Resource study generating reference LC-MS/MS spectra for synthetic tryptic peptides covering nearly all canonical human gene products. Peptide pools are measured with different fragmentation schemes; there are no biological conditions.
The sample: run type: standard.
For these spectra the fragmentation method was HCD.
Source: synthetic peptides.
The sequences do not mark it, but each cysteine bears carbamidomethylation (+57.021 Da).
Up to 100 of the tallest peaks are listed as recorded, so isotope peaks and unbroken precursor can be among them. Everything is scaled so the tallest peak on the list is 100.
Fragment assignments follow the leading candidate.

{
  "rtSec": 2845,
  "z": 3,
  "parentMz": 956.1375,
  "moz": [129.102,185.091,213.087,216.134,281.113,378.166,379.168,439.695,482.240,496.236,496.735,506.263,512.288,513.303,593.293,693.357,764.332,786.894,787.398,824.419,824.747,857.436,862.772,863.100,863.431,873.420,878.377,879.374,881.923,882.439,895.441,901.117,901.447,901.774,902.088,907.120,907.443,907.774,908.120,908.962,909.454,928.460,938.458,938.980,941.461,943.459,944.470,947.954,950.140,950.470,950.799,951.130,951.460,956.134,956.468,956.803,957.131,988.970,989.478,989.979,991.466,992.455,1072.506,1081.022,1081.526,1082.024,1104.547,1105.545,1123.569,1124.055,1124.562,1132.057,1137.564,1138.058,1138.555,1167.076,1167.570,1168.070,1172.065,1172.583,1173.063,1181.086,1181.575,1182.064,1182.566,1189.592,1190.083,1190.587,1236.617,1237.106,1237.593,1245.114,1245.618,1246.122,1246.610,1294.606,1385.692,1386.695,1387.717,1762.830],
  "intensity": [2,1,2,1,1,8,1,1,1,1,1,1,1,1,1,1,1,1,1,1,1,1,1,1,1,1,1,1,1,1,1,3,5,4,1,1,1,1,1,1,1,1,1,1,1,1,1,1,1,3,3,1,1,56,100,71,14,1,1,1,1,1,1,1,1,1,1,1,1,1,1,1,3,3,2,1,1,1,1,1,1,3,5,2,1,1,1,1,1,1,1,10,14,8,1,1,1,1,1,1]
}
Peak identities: 281.11 is y(2) +DF | 378.17 is y(3) +P | 506.26 is y(4) +K | 593.29 is y(5) +S | 1294.61 is y(11) | 1762.83 is y(16) | 881.92 is y(16)++ | 938.46 is y(17)++ +L | 764.33 is b(5) | 878.38 is b(6) +N | 439.70 is b(6)++ | 991.47 is b(7) +L | 496.24 is b(7)++ | 1104.55 is b(8) +L | 786.89 is b(13)++ | 908.96 is b(15)++ +PF | 988.97 is b(16)++ +C | 1081.02 is b(18)++ +PS | 1137.56 is b(19)++ +L | 1181.09 is b(20)++ +S | 1245.11 is b(21)++ +K | 873.42 is y(8)-NH3 | 1072.51 is b(18)-NH3++ | 1172.07 is b(20)-H2O++ | 1172.58 is b(20)-NH3++ | 1236.62 is b(21)-NH3++ | 950.14 is precursor-H2O+++ | 950.47 is precursor-NH3+++ | 956.13 is precursor+++ | 185.09 is internal-PS | 213.09 is internal-PD | 216.13 is internal-SK | 513.30 is internal-PSLSK | 379.17 is y(3) M+1 | 496.74 is b(7)++ M+1 | 787.40 is b(13)++ M+1 | 879.37 is b(6) M+1 | 950.80 is precursor-NH3+++ M+1 | 951.13 is precursor-NH3+++ M+2 | 951.46 is precursor-NH3+++ M+3 | 956.47 is precursor+++ M+1 | 956.80 is precursor+++ M+2 | 957.13 is precursor+++ M+3 | 989.48 is b(16)++ M+1 | 989.98 is b(16)++ M+2 | 1081.53 is b(18)++ M+1 | 1082.02 is b(18)++ M+2 | 1105.55 is b(8) M+1 | 1138.06 is b(19)++ M+1 | 1138.56 is b(19)++ M+2 | 1245.62 is b(21)++ M+1 | 1246.12 is b(21)++ M+2
Rank 1: REYWENLLPASGRPFCPSLSKPDF (confidence 0.99)
Modified residues: only the fixed ones
Formula: C131H192N34O37S
Monoisotopic mass: 2865.3908 Da
Mass error: -0.1 ppm
Intensity explained: 89%